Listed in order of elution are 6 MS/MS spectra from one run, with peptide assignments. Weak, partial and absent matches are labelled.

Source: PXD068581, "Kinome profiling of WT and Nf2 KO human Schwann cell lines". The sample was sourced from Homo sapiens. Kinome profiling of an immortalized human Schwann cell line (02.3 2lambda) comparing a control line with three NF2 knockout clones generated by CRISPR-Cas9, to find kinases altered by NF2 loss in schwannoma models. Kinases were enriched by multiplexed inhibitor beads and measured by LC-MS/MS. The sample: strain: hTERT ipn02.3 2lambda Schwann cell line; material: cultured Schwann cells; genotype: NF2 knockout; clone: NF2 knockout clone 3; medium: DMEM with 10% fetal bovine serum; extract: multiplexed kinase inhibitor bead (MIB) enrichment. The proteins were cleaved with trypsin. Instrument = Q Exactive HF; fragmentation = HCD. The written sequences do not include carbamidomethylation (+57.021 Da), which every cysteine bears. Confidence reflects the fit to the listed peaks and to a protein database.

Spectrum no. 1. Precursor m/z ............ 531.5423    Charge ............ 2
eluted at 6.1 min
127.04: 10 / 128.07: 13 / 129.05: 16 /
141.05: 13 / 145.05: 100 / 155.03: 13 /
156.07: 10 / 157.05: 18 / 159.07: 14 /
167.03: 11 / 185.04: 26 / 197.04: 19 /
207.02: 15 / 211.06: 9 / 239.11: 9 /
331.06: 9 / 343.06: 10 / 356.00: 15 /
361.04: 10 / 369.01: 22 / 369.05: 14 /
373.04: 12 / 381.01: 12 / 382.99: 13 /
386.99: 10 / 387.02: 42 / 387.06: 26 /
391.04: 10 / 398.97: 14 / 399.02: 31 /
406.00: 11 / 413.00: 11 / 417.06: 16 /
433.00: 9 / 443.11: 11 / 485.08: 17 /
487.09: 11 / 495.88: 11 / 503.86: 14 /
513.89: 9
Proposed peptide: unassigned

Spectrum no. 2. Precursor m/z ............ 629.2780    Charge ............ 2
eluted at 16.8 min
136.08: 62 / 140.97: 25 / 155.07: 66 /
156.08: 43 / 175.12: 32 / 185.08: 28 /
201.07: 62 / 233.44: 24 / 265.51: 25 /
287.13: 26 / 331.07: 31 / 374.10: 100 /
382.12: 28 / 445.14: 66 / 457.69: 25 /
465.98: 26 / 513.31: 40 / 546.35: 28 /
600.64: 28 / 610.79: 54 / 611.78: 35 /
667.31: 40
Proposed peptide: unknown

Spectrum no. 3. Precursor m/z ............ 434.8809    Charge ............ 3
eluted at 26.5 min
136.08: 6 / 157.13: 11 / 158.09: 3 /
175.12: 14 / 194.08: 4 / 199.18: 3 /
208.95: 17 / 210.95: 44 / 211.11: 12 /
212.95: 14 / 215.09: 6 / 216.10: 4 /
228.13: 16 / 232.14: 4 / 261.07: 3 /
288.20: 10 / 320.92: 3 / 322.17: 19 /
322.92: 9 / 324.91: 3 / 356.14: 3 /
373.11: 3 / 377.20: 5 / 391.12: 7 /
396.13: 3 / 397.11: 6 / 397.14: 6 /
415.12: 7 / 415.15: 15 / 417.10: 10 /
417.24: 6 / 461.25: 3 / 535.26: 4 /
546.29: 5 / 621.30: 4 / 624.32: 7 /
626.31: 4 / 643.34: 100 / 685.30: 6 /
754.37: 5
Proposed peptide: unassigned

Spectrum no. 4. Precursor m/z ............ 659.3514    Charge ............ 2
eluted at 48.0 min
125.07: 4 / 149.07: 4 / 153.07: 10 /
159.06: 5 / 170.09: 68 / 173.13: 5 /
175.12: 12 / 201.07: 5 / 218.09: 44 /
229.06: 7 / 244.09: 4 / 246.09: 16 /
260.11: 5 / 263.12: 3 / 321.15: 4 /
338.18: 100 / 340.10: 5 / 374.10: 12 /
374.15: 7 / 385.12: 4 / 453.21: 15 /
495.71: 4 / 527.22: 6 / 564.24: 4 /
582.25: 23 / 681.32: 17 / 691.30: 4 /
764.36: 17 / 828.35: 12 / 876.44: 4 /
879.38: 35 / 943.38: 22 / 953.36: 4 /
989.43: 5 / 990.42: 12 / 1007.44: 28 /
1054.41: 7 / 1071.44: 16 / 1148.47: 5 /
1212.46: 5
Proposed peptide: unidentified
Seems to contain ions of: NMQDM[Oxidation]VEDYR (2+), giving 175.12 y1, 246.09 b2, 338.18 y2, 374.15 b3, 453.21 y3, 582.25 y4, 681.32 y5, 828.35 y6, 943.38 y7, 1071.44 y8

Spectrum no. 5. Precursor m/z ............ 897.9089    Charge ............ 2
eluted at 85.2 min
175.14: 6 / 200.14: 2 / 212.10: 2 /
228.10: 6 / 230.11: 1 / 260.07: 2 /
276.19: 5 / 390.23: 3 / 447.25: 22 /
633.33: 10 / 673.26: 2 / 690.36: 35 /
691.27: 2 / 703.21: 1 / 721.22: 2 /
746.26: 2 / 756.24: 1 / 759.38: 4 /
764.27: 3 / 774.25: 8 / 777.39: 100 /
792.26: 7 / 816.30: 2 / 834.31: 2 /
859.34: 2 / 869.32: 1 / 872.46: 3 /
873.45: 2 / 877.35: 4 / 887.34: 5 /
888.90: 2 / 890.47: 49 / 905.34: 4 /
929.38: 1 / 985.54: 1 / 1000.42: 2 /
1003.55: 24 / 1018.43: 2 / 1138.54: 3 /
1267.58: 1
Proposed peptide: unidentified

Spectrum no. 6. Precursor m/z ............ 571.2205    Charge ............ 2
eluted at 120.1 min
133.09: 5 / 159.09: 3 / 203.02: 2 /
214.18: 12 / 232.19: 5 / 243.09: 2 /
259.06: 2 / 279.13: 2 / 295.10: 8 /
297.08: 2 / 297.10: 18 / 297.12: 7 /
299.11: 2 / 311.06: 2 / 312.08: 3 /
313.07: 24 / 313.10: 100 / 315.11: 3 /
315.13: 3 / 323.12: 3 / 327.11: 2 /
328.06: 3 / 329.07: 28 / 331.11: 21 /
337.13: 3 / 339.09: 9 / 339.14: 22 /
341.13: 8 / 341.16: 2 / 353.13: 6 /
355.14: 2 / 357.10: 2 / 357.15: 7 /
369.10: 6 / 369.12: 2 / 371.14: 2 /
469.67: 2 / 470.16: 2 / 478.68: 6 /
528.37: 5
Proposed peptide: no reliable match